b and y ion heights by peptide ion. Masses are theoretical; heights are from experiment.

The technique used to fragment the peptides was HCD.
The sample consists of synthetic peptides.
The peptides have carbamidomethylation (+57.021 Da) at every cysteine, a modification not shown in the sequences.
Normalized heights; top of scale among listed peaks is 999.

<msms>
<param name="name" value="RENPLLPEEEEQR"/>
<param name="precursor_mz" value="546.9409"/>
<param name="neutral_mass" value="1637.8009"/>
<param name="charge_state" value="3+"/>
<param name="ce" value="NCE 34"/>
<MZ>175.119 249.127 286.151 303.178 305.669 400.194 432.220 458.704 497.247 515.246 561.263 604.301 610.331 690.305 723.415 819.348 916.401 949.510 1029.485</MZ>
<h>301 95 41 140 14 911 63 292 42 60 121 58 605 286 360 281 999 15 102</h>
<assignment>"y1" "b4 2+" "b2" "y2" "b5 2+" "b3" "y3" "y7 2+" "b4" "y8 2+" "y4" "b10 2+" "b5" "y5" "b6" "y6" "y7" "b8" "y8"</assignment>
</msms>

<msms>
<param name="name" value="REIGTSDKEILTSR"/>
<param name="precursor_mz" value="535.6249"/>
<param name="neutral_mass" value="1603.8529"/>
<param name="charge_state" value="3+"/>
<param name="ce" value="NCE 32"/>
<MZ>175.119 262.151 295.187 363.199 399.235 423.756 476.283 508.754 557.304 565.296 589.367 621.838 644.336 718.409 724.883 759.363 846.504 887.458 961.531 1016.501</MZ>
<h>437 242 27 254 155 115 581 585 225 117 629 77 170 999 7 608 48 114 11 26</h>
<assignment>"y1" "y2" "y5 2+" "y3" "b3" "y7 2+" "y4" "b9 2+" "b5" "b10 2+" "y5" "b11 2+" "b6" "y6" "y13 2+" "b7" "y7" "b8" "y8" "b9"</assignment>
</msms>

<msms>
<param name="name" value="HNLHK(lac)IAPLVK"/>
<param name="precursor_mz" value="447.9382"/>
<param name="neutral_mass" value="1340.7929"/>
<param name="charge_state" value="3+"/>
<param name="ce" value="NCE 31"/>
<MZ>147.113 180.136 246.181 251.630 252.109 351.688 359.265 365.193 408.230 420.781 443.748 456.318 489.311 492.275 502.252 527.355 548.817 602.874 640.439 702.368 815.452 840.555 886.489 1096.626</MZ>
<h>999 5 398 72 203 539 154 317 337 39 775 337 102 220 191 416 96 129 169 109 126 133 176 15</h>
<assignment>"y1" "y3 2+" "y2" "b4 2+" "b2" "b5 2+" "y3" "b3" "b6 2+" "y7 2+" "b7 2+" "y4" "y8 2+" "b8 2+" "b4" "y5" "b9 2+" "y10 2+" "y6" "b5" "b6" "y7" "b7" "b9"</assignment>
</msms>

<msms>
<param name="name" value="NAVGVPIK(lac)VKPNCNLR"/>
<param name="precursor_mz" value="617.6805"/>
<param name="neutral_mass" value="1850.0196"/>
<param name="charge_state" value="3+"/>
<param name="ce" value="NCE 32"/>
<MZ>175.119 186.087 285.156 288.203 342.177 402.246 441.246 538.298 588.361 600.830 651.382 725.398 773.372 783.943 851.499 901.467</MZ>
<h>999 842 591 190 170 39 102 17 8 13 12 51 20 161 120 41</h>
<assignment>"y1" "b2" "b3" "y2" "b4" "y3" "b5" "b6" "b11 2+" "y9 2+" "b7" "b13 2+" "y6" "y13 2+" "b8" "y7"</assignment>
</msms>

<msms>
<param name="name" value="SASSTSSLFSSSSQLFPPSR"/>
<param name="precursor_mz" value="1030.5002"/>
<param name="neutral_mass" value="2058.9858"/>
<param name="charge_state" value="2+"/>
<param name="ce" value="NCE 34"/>
<MZ>159.076 175.119 246.108 262.151 359.204 456.257 603.325 716.409 844.468 931.500 1018.532 1105.564 1192.596 1339.664 1452.748 1539.780 1626.812 1727.860</MZ>
<h>107 151 34 15 66 999 115 51 32 65 72 140 253 310 56 71 56 22</h>
<assignment>"b2" "y1" "b3" "y2" "y3" "y4" "y5" "y6" "y7" "y8" "y9" "y10" "y11" "y12" "y13" "y14" "y15" "y16"</assignment>
</msms>

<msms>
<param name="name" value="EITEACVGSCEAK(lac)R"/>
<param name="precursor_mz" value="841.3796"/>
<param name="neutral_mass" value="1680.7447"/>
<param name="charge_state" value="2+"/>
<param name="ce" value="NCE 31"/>
<MZ>175.119 243.134 344.182 375.235 446.272 473.224 544.261 575.315 704.292 720.316 735.345 803.360 879.399 1209.535 1439.625</MZ>
<h>999 600 107 105 220 213 112 100 16 9 77 12 323 31 35</h>
<assignment>"y1" "b2" "b3" "y2" "y3" "b4" "b5" "y4" "b6" "y12 2+" "y5" "b7" "y7" "y10" "y12"</assignment>
</msms>

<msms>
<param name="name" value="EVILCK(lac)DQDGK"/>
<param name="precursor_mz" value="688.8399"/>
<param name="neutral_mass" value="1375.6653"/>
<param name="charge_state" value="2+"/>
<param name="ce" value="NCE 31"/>
<MZ>147.113 204.134 229.118 319.161 342.202 447.220 455.286 461.700 529.763 562.247 574.784 615.317 762.363</MZ>
<h>287 211 999 51 234 165 34 5 46 196 4 3 310</h>
<assignment>"y1" "y2" "b2" "y3" "b3" "y4" "b4" "y7 2+" "b8 2+" "y5" "y9 2+" "b5" "y6"</assignment>
</msms>

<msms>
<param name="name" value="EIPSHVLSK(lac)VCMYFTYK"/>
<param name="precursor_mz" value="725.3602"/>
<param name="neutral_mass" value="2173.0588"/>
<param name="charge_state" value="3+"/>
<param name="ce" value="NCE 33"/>
<MZ>147.113 243.134 310.176 361.181 411.224 558.292 564.278 663.346 721.356 776.430 852.396 863.462 1063.578</MZ>
<h>544 501 654 100 796 744 178 203 999 229 950 266 389</h>
<assignment>"y1" "b2" "y2" "y5 2+" "y3" "y4" "b5" "b6" "y5" "b7" "y6" "b8" "b9"</assignment>
</msms>

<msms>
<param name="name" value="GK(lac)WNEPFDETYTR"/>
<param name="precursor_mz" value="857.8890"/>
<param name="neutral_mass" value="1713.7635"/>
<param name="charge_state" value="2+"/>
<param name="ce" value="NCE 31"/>
<MZ>175.119 258.145 276.167 439.230 444.224 466.211 466.219 514.738 540.278 558.267 579.259 669.320 687.310 729.320 770.833 784.347 931.416 931.431 1028.468 1046.458 1157.511 1271.554 1276.548 1439.611 1457.633 1540.659</MZ>
<h>142 820 60 73 206 22 22 33 152 66 5 272 166 8 4 87 57 57 999 6 207 320 3 5 182 1</h>
<assignment>"y1" "b2" "y2" "y3" "b3" "y7 2+" "b7 2+" "y8 2+" "y4" "b4" "y9 2+" "y5" "b5" "y11 2+" "b12 2+" "y6" "y7" "b7" "y8" "b8" "y9" "y10" "b10" "b11" "y11" "b12"</assignment>
</msms>

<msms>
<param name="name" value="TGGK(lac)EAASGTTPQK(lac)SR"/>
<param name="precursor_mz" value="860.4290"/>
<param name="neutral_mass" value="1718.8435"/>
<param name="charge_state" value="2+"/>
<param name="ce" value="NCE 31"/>
<MZ>159.076 175.119 216.098 262.151 416.214 462.267 517.267 545.257 588.304 590.326 616.294 687.378 773.373 774.363 788.426 889.474 932.432 946.495 1033.527 1104.564 1175.601 1304.644 1458.707 1561.782</MZ>
<h>39 364 42 120 440 91 34 245 18 15 132 841 17 59 262 121 22 604 999 725 555 339 9 5</h>
<assignment>"b2" "y1" "b3" "y2" "b4" "y3" "y9 2+" "b5" "y11 2+" "y4" "b6" "y5" "b15 2+" "b8" "y6" "y7" "b10" "y8" "y9" "y10" "y11" "y12" "b14" "y14"</assignment>
</msms>